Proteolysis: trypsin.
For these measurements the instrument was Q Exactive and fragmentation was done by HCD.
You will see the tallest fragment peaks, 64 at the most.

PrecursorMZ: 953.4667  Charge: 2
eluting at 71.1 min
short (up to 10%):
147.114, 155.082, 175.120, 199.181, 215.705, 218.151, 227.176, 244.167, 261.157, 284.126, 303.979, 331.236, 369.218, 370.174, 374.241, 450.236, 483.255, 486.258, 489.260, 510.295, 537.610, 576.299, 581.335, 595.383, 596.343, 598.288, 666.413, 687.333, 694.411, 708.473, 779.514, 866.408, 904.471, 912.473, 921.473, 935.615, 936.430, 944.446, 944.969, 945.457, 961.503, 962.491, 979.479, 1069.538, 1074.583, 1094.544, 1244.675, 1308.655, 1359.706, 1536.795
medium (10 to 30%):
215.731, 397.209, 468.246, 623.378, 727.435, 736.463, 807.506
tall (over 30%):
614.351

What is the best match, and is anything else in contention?
PGSQLDSM(ox)LGSLQSDLNK (prob. 0.99)

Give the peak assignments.
y1+ = 147.114, y2+ = 261.157, y3+ = 374.241, y4+ = 489.260, y5+ = 576.299, y8+ = 904.471, y9+ = 961.503, y10+ = 1074.583, y12+ = 1308.655, b2+ = 155.082, b4+ = 370.174, b5+ = 483.255, b6+ = 598.288, y6-NH3+ = 687.333, precursor-CH4SO++ = 921.473, precursor-H2O++ = 944.446, precursor-NH3++ = 944.969

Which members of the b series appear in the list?
b2, b4, b5 and b6.

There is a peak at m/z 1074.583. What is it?
Assignment for m/z 1074.583: y10+, i.e. the last 10 residues (LGSLQSDLNK), charge 1+.